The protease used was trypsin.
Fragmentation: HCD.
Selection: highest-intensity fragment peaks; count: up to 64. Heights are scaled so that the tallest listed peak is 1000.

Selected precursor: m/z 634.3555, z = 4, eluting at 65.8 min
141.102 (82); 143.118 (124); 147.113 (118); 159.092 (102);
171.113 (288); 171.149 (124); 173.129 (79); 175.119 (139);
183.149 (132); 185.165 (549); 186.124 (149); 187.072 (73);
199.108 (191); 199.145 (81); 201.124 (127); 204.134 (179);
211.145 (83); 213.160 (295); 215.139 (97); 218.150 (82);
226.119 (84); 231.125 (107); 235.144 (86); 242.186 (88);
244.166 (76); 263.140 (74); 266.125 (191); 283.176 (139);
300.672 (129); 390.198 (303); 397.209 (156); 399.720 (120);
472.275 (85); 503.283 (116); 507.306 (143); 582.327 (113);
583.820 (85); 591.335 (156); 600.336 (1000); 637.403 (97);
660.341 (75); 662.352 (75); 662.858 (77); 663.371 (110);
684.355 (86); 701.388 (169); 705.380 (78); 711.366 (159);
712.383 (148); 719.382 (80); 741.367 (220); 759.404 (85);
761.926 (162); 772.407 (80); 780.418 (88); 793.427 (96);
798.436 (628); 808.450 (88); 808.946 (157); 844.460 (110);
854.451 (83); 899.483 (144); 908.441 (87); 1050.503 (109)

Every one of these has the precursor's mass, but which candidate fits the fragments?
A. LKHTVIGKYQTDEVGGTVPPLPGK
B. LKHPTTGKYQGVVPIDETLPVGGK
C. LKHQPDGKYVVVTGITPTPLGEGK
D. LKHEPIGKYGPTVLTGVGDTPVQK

The answer is LKHQPDGKYVVVTGITPTPLGEGK, option C.

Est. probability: 0.99
Assignments: {"y1": 147.113, "y2": 204.134, "y4": 390.198, "y5": 503.283, "y6": 600.336, "y6++": 300.672, "y7": 701.388, "y8": 798.436, "y8++": 399.720, "y9": 899.483, "b2": 242.186, "b4": 507.306, "b6": 719.382, "b10++": 583.820, "b14++": 761.926, "y2-H2O": 186.124, "y6-H2O": 582.327, "y7-NH3": 684.355, "y8-H2O": 780.418, "int TPTP": 397.209}